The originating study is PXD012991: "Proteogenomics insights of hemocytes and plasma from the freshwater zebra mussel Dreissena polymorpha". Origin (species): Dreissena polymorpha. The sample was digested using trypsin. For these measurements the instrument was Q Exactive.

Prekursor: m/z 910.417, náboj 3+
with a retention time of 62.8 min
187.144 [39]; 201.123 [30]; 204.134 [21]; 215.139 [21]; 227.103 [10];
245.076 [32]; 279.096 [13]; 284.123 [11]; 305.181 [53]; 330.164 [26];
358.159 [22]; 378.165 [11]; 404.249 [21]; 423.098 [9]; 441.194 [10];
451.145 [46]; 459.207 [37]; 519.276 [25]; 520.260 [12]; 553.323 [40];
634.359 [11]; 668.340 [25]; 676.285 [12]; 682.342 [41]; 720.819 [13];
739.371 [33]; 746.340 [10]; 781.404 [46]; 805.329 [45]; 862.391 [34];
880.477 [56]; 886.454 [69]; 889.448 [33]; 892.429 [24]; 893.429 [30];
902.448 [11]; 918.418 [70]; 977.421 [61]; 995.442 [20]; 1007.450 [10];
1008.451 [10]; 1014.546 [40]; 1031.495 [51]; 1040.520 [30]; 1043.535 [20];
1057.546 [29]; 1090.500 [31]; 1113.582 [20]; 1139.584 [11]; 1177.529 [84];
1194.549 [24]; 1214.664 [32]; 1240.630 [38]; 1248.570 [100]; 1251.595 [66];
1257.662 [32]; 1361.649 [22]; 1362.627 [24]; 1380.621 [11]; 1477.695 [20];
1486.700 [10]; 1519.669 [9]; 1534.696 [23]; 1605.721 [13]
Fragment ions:
| m/z | ion |
|---|---|
| 204.134 | y2 |
| 305.181 | y3 |
| 404.249 | y4 |
| 519.276 | y5 |
| 682.342 | y6 |
| 781.404 | y7 |
| 880.477 | y8 |
| 1043.535 | y9 |
| 1519.669 | y13 |
| 995.442 | b8 |
| 720.819 | b12++ |
| 520.260 | b4-NH3 |
| 977.421 | b8-H2O |
| 378.165 | int(VYD) |
Proposed sequence: KFFNEAEESKDDDMYVVYDVTGK
Match probability: 0.99
Modified residues: none | Monoisotopic mass: 2728.2214 Da | Matched intensity: 22% | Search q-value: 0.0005 | Protein match: Alpha-2-macroglobulin (DPMN_107739, A0A9D4K7I7) | Location: 778-800 | Species: Dreissena polymorpha | Precursor neutral mass: 2728.229 Da | Order taken from the database: K1-E8, S9-K10, D13-M14, G22-K23
Likely interfering peptide: TIDEIASIDENDESLR (2+), giving b2 215.139, b3 330.164, b4 459.207, y7 862.391, y9 1090.500, y10 1177.529, y11 1248.570, y12 1361.649, y14 1605.721